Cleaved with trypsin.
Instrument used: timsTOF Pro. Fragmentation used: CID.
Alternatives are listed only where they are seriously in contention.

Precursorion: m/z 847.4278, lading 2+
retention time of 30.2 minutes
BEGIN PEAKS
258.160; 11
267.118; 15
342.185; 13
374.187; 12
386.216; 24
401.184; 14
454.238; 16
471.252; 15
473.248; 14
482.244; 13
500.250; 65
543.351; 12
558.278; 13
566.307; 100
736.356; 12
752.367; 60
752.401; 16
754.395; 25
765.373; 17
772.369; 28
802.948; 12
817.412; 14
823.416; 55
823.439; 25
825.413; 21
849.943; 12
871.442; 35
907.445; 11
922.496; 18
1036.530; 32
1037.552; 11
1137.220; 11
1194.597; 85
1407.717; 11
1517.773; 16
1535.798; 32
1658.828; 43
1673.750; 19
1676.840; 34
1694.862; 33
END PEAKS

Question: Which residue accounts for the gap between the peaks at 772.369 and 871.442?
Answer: The gap comes to 99.073. The residue that fits is valine (V), residue mass 99.068.

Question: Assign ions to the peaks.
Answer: b4 (401.184) | b5-H2O (482.244) | b5 (500.250) | y5 (752.401) | b14-H2O^2+ (765.373) | b8 (772.369) | y6 (823.439) | b9 (871.442) | y12 (1407.717) | y13-H2O (1517.773) | y13 (1535.798)

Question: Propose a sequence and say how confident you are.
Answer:
1. ASQNVGTNVAWYQKK | probable, 90%

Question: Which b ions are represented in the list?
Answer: b4, b5, b8 and b9.